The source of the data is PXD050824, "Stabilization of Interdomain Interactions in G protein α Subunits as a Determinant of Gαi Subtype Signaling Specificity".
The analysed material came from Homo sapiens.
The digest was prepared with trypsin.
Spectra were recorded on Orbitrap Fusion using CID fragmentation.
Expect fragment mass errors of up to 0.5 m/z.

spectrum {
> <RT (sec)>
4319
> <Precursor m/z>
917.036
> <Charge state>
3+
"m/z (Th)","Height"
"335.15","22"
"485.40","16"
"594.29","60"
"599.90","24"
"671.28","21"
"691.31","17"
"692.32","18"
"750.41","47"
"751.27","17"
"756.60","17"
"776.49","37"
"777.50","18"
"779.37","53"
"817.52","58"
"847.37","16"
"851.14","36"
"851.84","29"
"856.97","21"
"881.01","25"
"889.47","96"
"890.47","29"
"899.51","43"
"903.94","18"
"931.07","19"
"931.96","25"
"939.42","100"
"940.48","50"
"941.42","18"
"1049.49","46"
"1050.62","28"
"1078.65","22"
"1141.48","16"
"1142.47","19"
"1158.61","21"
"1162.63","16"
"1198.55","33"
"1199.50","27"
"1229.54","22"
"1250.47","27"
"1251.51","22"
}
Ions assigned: 335.15 (y2 +C[Carbamidomethyl]R), 594.29 (y4 +C[Carbamidomethyl]V), 779.37 (y6 +GQ), 939.42 (y7 +C[Carbamidomethyl]), 1198.55 (y9 +C[Carbamidomethyl]V), 599.90 (y9²⁺), 750.41 (y12²⁺ +N[Deamidated]GE), 851.14 (y14²⁺ +SN), 931.07 (y15²⁺ +C[Carbamidomethyl]), 889.47 (b6), 1049.49 (b7 +C[Carbamidomethyl]), 1250.47 (b9 +SN), 1078.65 (b17²⁺), 1158.61 (b18²⁺ +C[Carbamidomethyl]), 847.37 (b13-H2O²⁺), 776.49 (b12²⁺ or b5), 890.47 (b6 13C), 940.48 (y7 13C), 1050.62 (b7 13C), 1199.50 (y9 13C), 1251.51 (b9 13C)
Top candidate: [TMT6plex]-ENSSEIC[Carbamidomethyl]SNN[Deamidated]GEC[Carbamidomethyl]VC[Carbamidomethyl]GQC[Carbamidomethyl]VC[Carbamidomethyl]R
How sure: medium, 65%
Runners-up: [TMT6plex]-ENSSEIC[Carbamidomethyl]SN[Deamidated]NGEC[Carbamidomethyl]VC[Carbamidomethyl]GQC[Carbamidomethyl]VC[Carbamidomethyl]R - very low, 15%; [TMT6plex]-EN[Deamidated]SSEIC[Carbamidomethyl]SNNGEC[Carbamidomethyl]VC[Carbamidomethyl]GQC[Carbamidomethyl]VC[Carbamidomethyl]R - very low, 10%
Protein match: Integrin beta-1 (ITGB1, P05556)